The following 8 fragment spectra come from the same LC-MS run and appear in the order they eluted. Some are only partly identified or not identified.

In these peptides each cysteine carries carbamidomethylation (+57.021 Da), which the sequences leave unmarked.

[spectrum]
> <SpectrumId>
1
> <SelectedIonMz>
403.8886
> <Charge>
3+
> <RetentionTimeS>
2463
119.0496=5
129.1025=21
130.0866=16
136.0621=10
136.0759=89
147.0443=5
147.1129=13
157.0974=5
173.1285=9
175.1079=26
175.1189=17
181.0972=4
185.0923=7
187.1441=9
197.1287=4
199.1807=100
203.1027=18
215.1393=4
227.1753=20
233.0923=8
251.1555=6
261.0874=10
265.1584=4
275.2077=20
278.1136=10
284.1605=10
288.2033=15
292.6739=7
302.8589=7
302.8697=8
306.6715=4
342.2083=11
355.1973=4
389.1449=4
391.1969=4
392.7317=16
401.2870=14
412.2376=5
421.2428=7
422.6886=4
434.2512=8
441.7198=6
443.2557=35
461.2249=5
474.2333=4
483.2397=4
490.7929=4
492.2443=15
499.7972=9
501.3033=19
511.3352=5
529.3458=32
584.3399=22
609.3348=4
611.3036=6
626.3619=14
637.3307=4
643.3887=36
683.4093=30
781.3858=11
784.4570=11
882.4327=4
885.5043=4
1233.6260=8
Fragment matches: y1-H2O 129.1025, y1-NH3 130.0866, y1 147.1129, TT-CO internal 175.1079, TT-H2O internal 185.0923, IT-CO internal 187.1441, IT-H2O internal 197.1287, a2 199.1807, TT internal 203.1027, IT internal 215.1393, b2 227.1753, y4(2+) 251.1555, y2 275.2077, y5-H3PO4(2+) 292.6739, y6-H3PO4(2+) 342.2083, PEK internal 355.1973, y6(2+) 391.1969, y7-H3PO4(2+) 392.7317, y7(2+) 441.7198, y8-H3PO4(2+) 443.2557, y8-H2O(2+) 483.2397, y8(2+) 492.2443, y9-H3PO4(2+) 499.7972, y4 501.3033, y5-H3PO4 584.3399, y6-H3PO4 683.4093, y6 781.3858, y7-H3PO4 784.4570, y7 882.4327, y8-H3PO4 885.5043
Suggested sequence: LITTVT(+79.97)PEKK [0.99]
Calculated mass: 1208.6418 Da
Cleavages seen: 6 of 9
Organism: Homo sapiens

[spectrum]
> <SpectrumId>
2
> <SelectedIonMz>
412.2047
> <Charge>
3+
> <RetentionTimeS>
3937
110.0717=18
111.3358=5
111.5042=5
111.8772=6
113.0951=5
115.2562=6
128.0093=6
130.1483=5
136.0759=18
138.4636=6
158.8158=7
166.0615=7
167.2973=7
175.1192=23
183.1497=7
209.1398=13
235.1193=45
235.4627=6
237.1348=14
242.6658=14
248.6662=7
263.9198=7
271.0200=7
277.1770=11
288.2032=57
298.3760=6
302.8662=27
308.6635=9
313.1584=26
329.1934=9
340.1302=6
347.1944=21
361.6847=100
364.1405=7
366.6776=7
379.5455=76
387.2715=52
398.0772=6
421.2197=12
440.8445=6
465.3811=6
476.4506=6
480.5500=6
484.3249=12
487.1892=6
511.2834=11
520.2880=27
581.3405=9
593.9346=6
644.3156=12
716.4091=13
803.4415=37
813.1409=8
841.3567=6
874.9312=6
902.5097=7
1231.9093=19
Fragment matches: H immonium 110.0717, Y immonium 136.0759, y1 175.1192, HV-CO internal 209.1398, b2 235.1193, HV internal 237.1348, y4(2+) 242.6658, y5-H3PO4(2+) 277.1770, y2 288.2032, p-H3PO4(3+) 379.5455, y3 387.2715, b4 421.2197, y4 484.3249, y9-H3PO4(2+) 520.2880, y6-H3PO4 716.4091, y7-H3PO4 803.4415, y8-H3PO4 902.5097
Suggested sequence: PHVSYS(+79.97)PVIR [0.99]
Calculated mass: 1233.5907 Da
Cleavages seen: 6 of 9
Organism: Homo sapiens

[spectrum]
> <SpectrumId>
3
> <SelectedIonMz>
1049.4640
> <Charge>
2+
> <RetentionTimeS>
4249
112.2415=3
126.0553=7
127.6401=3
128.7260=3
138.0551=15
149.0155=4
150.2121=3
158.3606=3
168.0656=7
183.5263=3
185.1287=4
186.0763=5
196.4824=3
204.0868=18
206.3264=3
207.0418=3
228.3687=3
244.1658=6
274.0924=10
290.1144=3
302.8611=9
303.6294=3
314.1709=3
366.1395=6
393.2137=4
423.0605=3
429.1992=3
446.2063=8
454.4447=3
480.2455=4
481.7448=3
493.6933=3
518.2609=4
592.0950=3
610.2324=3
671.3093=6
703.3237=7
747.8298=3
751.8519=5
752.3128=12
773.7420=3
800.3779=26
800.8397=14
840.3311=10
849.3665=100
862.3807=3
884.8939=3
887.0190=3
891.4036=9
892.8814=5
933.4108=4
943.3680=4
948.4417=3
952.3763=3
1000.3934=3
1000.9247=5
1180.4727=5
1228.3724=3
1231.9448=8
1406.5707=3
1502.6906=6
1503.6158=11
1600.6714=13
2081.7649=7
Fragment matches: b2 185.1287, y2 244.1658, b3 314.1709, b5-H2O 480.2455, PPPPE internal 518.2609, y13-H3PO4(2+) 703.3237, y14-H3PO4(2+) 751.8519, y13(2+) 752.3128, y15-H3PO4(2+) 800.3779, y14(2+) 800.8397, y15(2+) 849.3665, y16(2+) 892.8814, y10 1180.4727, y12 1406.5707, y14-H3PO4 1502.6906, y13 1503.6158, y14 1600.6714
Suggested sequence: AIESPPPPEPTPADCQS(+79.97)PK [0.85] / AIESPPPPEPT(+79.97)PADCQSPK [0.05]
The doubt is over which residue is modified.
Calculated mass: 2096.9126 Da
Cleavages seen: 8 of 18
Organism: Homo sapiens

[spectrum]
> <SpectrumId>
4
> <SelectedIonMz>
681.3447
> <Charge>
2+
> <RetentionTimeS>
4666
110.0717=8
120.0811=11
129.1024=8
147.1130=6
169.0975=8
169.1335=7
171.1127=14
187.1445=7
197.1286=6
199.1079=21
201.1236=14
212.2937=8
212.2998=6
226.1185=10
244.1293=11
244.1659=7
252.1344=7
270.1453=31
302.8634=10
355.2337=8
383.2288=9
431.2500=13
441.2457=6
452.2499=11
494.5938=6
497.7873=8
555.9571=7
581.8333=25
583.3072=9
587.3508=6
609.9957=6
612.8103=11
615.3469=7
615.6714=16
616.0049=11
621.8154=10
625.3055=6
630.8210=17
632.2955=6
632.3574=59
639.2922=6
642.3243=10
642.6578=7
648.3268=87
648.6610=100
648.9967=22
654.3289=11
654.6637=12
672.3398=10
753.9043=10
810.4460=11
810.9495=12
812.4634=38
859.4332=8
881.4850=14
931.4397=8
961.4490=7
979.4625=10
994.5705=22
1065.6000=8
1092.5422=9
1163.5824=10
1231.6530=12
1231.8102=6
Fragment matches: PA internal 169.0975, a2 171.1127, b2 199.1079, PQ internal 226.1185, b3-H2O 252.1344, b3 270.1453, a4 355.2337, b4 383.2288, y4 431.2500, y8-H3PO4(2+) 441.2457, b5-H3PO4 452.2499, y9-H3PO4(2+) 497.7873, y11-H3PO4(2+) 581.8333, y5 587.3508, b11-H2O(2+) 612.8103, b11(2+) 621.8154, y11(2+) 630.8210, p-H3PO4(2+) 632.3574, p-H2O(2+) 672.3398, y7 812.4634, y8-H3PO4 881.4850, b8 931.4397, y8-H2O 961.4490, y8 979.4625, y9-H3PO4 994.5705, y10-H3PO4 1065.6000, y9 1092.5422, y10 1163.5824
Suggested sequence: TPALS(+79.97)PQRPLTT [0.99]
Calculated mass: 1360.6752 Da
Cleavages seen: 8 of 11
Organism: Homo sapiens

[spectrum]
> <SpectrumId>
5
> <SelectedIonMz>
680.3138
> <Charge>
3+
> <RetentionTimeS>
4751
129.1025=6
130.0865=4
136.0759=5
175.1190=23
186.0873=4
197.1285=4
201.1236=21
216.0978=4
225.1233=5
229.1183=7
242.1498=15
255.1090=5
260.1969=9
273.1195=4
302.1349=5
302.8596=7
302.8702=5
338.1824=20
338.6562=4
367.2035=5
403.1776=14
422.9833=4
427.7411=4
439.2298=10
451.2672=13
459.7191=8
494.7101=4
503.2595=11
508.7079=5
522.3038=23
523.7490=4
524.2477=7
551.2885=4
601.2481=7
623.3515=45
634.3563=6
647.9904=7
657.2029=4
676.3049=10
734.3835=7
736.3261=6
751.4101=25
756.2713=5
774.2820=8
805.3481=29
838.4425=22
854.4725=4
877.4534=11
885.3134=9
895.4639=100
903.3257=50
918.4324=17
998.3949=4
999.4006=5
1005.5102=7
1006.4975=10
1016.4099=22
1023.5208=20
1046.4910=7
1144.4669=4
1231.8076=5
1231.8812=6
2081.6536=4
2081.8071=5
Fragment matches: Y immonium 136.0759, y1 175.1190, QG internal 186.0873, VE-CO internal 201.1236, SQ internal 216.0978, VE internal 229.1183, LQ internal 242.1498, QGS-H2O internal 255.1090, QGS internal 273.1195, y2 338.1824, b7-H3PO4(2+) 338.6562, y6-H2O(2+) 367.2035, b8-H3PO4(2+) 403.1776, y8-H2O(2+) 439.2298, y3 451.2672, b9-H3PO4(2+) 459.7191, y9-H2O(2+) 503.2595, b9(2+) 508.7079, y4 522.3038, b10-H3PO4(2+) 523.7490, b11(2+) 601.2481, y5 623.3515, b6-H2O 657.2029, b7-H3PO4 676.3049, y6-NH3 734.3835, y6 751.4101, b7-H2O 756.2713, b7 774.2820, b8-H3PO4 805.3481, y7 838.4425, y8-H2O 877.4534, b8-H2O 885.3134, y8 895.4639, b8 903.3257, b9-H3PO4 918.4324, b9-H2O 998.3949, b9-H2O isotope 999.4006, y9-H2O 1005.5102, y9-NH3 1006.4975, b9 1016.4099, y9 1023.5208, b10-H3PO4 1046.4910, b10 1144.4669
Suggested sequence: SPN(+0.98)HGT(+79.97)VELQGSQTALYR [0.90]
Calculated mass: 2037.9157 Da
Cleavages seen: 11 of 17
Organism: Homo sapiens

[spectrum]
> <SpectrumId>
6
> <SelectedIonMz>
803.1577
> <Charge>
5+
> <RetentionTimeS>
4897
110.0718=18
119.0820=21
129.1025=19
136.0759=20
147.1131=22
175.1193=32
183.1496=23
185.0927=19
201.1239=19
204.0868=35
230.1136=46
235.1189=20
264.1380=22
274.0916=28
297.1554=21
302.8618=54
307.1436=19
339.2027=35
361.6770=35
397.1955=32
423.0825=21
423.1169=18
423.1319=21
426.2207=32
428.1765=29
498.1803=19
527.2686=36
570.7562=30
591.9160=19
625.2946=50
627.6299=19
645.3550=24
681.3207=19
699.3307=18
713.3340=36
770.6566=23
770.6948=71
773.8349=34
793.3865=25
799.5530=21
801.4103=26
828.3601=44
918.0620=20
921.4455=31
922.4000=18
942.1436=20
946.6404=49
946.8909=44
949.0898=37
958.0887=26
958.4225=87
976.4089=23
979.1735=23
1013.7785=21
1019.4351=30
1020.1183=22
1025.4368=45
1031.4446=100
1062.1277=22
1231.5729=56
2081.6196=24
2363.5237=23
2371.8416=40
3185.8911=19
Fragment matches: H immonium 110.0718, Y immonium 136.0759, y1 175.1193, y5(2+) 264.1380, QPA internal 297.1554, y4 426.2207, PSQD internal 428.1765, y5 527.2686, y11(2+) 570.7562, b7 625.2946, y7 713.3340, b9 793.3865, p-NH3(5+) 799.5530, y8 828.3601, b10 921.4455, y10-H2O 1025.4368
Suggested sequence: VPGGGEQPAQPNGWQYHS(+79.97)PSRPGSTAFPSQDGETGGHR via the M+1 peak [0.65] / VPGGGEQPAQPNGWQYHSPS(+79.97)RPGSTAFPSQDGETGGHR via the M+1 peak [0.10] / VPGGGEQPAQPNGWQYHSPSRPGS(+79.97)TAFPSQDGETGGHR via the M+1 peak [0.05] / none of these [0.20]
The doubt is over which residue is modified.

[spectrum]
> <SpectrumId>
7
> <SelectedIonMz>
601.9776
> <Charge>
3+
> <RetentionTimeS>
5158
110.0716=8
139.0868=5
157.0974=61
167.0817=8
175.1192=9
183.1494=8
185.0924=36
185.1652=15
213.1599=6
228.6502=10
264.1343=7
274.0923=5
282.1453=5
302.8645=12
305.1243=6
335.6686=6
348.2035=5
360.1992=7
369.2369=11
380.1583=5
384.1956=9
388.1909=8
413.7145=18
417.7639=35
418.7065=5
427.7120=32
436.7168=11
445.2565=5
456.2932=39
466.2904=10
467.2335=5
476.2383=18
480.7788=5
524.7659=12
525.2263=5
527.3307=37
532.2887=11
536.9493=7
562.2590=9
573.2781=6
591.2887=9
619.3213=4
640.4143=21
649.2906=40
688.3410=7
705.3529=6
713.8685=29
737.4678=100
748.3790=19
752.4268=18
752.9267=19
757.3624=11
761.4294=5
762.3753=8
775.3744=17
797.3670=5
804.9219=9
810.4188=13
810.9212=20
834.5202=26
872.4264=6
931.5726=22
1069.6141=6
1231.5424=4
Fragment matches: H immonium 110.0716, a2 157.0974, b2-H2O 167.0817, y1 175.1192, b2 185.0924, y4(2+) 228.6502, b3-H2O 264.1343, b3 282.1453, PIH internal 348.2035, y7(2+) 369.2369, b8-H3PO4(2+) 388.1909, y8(2+) 417.7639, b9-H3PO4(2+) 436.7168, PPIH internal 445.2565, y4 456.2932, y9(2+) 466.2904, b10-H2O(2+) 525.2263, y5 527.3307, b5 532.2887, b6 619.3213, y6 640.4143, b7-H2O 688.3410, y13(2+) 705.3529, y7 737.4678, y15-H3PO4(2+) 761.4294, b8-H3PO4 775.3744, y15(2+) 810.4188, y15(2+) isotope 810.9212, y8 834.5202, b9-H3PO4 872.4264, y9 931.5726
Suggested sequence: SPPIHSSS(+79.97)PPPIAPLAR [0.60] / SPPIHSS(+79.97)SPPPIAPLAR [0.35]
The doubt is over which residue is modified.
Organism: Homo sapiens

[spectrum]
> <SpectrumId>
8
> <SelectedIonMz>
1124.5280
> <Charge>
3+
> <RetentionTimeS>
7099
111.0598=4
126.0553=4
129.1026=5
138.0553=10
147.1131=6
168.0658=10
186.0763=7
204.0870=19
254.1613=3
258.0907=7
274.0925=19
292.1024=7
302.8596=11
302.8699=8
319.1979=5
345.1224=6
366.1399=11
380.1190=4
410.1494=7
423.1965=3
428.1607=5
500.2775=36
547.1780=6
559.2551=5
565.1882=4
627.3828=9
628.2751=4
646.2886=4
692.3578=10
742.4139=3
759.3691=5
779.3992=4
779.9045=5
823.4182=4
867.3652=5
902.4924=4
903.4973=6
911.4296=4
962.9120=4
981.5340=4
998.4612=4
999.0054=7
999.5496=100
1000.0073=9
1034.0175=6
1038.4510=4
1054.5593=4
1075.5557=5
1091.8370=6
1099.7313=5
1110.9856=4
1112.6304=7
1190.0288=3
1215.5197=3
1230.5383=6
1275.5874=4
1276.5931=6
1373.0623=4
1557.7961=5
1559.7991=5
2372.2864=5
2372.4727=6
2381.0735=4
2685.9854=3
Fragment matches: y1-H2O 129.1026, y1 147.1131, PC internal 258.0907, y3 319.1979, SPC internal 345.1224, y10(2+) 500.2775, PCSTL internal 559.2551, b6-H2O 628.2751, b6 646.2886, y7 692.3578, b7 759.3691, y15(2+) 779.3992, y15(2+) isotope 779.9045, y9 902.4924, y9 isotope 903.4973, y10-H2O 981.5340, y20(2+) 999.0054, y10 999.5496, y11 1112.6304, b13-H3PO4 1275.5874, b13-H3PO4 isotope 1276.5931, y15 1557.7961
Suggested sequence: ISPCSTLTSSTAS(+79.97)PPASSPCSTLPPISTNATAK via the M+2 peak [0.45] / ISPCSTLTS(+79.97)STASPPASSPCSTLPPISTNATAK via the M+2 peak [0.15] / ISPCSTLTSS(+79.97)TASPPASSPCSTLPPISTNATAK via the M+2 peak [0.10] / ISPCSTLT(+79.97)SSTASPPASSPCSTLPPISTNATAK via the M+2 peak [0.05] / none of these [0.25]
The doubt is over which residue is modified.

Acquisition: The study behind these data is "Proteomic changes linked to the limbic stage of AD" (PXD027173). Species of origin: Homo sapiens. Cryostat sections lysed in SDS/DTT, alkylated, ethanol precipitated; lysines chemically acetylated with NAS-d3 for global/acetylome, or Fe(III)-IMAC phosphopeptide enrichment; tryptic digestion; nanoLC C18 on Q Exactive HF-X, top20 or top15 DDA. Recorded for this sample: material: brain tissue, entorhinal cortex; clinical group: Alzheimer's disease (Braak stage III-IV); extract: Fe(III)-IMAC phosphopeptide enrichment. Protease: trypsin. How were the ions fragmented? By HCD.